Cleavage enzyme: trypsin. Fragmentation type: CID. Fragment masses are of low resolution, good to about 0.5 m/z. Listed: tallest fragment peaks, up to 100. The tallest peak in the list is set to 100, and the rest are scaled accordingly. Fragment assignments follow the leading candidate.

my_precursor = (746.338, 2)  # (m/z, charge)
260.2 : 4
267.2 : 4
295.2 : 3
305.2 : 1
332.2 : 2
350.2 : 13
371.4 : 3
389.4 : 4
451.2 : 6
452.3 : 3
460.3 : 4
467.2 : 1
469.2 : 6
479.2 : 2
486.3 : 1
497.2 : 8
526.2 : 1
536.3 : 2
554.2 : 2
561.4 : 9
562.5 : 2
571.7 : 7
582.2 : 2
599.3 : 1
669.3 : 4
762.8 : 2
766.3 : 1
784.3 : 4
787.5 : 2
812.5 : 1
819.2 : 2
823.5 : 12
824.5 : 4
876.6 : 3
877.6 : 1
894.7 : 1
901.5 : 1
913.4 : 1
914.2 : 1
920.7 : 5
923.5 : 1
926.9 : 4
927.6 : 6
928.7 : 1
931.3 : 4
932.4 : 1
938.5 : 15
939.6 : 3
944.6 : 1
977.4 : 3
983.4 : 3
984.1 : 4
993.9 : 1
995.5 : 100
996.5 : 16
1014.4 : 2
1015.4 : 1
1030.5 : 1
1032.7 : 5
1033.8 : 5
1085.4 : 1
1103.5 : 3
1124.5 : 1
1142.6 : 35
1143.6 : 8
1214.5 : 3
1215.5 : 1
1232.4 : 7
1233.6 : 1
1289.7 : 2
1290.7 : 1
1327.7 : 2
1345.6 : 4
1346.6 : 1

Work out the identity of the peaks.
mz,ion
995.5,y9
1142.6,y10
996.5,y9 isotope
938.5,y8
350.2,b3
823.5,y7
561.4,y5
497.2,b4
1143.6,y10 isotope
1232.4,b11
571.7,y10 2+
469.2,a4
1345.6,b12
669.3,b6
460.3,y4
931.3,b8
389.4,y3
824.5,y7 isotope
784.3,b7
260.2,y2
1103.5,b10
1214.5,b11-H2O
977.4,y9-H2O
939.6,y8 isotope
562.5,y5 isotope
1289.7,y11
554.2,b5
1290.7,y11 isotope
1233.6,b11 isotope
1215.5,b11-H2O isotope
932.4,b8 isotope
1346.6,b12 isotope

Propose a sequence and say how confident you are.
SDFFGDDFTAELK
Estimated confidence: firm

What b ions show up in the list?
b3, b4, b5, b6, b7, b8, b10, b11 and b12.

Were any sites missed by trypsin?
No missed cleavages.

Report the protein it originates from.
Chemotaxis protein (B9G79_15505, A0A1Z3NBM9, Bdellovibrio bacteriovorus), residues 2 to 14.